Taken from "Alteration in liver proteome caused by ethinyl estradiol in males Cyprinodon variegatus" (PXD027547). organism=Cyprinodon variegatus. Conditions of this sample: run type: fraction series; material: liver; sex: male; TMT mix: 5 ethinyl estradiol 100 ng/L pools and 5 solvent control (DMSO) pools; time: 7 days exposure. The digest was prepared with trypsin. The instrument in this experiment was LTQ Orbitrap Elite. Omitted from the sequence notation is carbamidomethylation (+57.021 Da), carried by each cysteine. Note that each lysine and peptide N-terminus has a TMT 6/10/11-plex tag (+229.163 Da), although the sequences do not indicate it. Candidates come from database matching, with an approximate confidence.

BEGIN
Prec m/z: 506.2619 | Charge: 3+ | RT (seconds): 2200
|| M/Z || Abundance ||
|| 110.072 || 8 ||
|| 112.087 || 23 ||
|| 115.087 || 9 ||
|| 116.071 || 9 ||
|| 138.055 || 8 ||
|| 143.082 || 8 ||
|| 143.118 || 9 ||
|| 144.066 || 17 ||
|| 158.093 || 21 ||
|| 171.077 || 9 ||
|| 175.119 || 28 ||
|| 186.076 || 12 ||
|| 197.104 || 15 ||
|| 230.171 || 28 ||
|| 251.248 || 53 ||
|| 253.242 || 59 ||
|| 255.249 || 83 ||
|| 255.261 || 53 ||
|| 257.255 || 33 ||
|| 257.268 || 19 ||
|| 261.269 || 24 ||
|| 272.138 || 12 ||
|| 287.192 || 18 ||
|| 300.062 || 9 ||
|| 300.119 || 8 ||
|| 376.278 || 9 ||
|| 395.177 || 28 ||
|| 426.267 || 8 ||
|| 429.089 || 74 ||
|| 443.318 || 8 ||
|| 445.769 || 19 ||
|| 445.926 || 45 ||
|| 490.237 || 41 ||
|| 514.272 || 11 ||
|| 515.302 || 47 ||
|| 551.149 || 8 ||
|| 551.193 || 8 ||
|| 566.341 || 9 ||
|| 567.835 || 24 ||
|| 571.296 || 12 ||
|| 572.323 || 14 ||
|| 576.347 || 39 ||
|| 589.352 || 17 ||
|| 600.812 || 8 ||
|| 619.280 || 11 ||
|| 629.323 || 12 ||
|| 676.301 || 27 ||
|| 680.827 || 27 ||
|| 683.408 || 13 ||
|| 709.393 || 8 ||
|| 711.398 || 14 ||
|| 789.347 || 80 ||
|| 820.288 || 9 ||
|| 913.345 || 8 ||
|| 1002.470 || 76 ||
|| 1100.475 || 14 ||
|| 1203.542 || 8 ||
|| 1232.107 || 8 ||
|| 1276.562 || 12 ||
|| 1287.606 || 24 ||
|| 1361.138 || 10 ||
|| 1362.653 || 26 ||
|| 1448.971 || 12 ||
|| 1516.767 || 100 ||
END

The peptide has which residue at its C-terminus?
Arginine (R).

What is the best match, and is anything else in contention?
GLDGRP[Oxidation]GEGGSGGR
Conf.: high
Also possible: -

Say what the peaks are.
112.087 R-NH3 immonium, 158.093 y1-NH3, 175.119 y1, 230.171 cleaved tag, 272.138 y3-NH3, 287.192 b1, 300.119 int. P[Oxidation]GE, 395.177 y9++, 490.237 y6, 514.272 b8++, 515.302 b3, 571.296 b10++, 572.323 b4, 619.280 y7, 676.301 y8, 711.398 b5-NH3, 789.347 y9, 1002.470 y11, 1100.475 y12-NH3, 1516.767 precursor

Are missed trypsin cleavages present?
Zero missed sites.

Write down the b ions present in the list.
b1, b3, b4, b8 and b10.

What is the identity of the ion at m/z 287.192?
The peak at m/z 287.192 comes from b1, that is, the first residue (G), charge 1+.

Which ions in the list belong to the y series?
y1, y6, y7, y8, y9 and y11.